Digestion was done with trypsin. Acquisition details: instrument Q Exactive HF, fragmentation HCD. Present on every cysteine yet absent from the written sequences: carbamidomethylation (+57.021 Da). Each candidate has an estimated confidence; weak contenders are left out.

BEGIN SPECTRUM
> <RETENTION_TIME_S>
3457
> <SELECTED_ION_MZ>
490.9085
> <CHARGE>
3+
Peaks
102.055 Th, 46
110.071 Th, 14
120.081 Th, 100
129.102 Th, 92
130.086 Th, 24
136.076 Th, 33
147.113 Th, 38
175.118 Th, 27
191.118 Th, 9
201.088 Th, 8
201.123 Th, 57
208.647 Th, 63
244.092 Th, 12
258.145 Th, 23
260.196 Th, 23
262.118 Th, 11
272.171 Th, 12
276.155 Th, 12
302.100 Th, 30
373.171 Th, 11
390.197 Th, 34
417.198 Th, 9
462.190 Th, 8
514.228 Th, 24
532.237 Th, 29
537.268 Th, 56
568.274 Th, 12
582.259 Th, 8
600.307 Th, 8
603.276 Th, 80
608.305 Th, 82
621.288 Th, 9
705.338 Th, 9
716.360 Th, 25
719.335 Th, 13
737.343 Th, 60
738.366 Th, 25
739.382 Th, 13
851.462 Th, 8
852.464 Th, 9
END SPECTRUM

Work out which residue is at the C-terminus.
K = lysine.

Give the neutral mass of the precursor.
M = (m/z − 1.00728) × 3 = 1469.704 Da.

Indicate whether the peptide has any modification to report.
Nope.

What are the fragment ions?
[(147.113, "y1+"), (276.155, "y2+"), (390.197, "y3+"), (537.268, "y4+"), (608.305, "y5+"), (737.343, "y6+"), (621.288, "b5+"), (129.102, "y1-H2O+"), (130.086, "y1-NH3+"), (258.145, "y2-H2O+"), (373.171, "y3-NH3+"), (719.335, "y6-H2O+"), (532.237, "b4-H2O+"), (603.276, "b5-H2O+"), (716.360, "b6-H2O+"), (102.055, "a1+"), (201.088, "int. EA"), (244.092, "int. NE"), (262.118, "int. FN"), (120.081, "Imm-F"), (136.076, "Imm-Y")]

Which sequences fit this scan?
EYKEALEAFNEK
Reliability: very strong, 99%

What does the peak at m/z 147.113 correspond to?
What appears at m/z 147.113 is y1+, namely the last residue (K), charge 1+.

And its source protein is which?
(thale cress) hypothetical protein (AXX17_At3g09680, A0A384LIF9), residues 130 to 141; it is shared, with other genes numbering 1.

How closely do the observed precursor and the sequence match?
With a calculated m/z of 490.9086, the error comes to -0.1 ppm.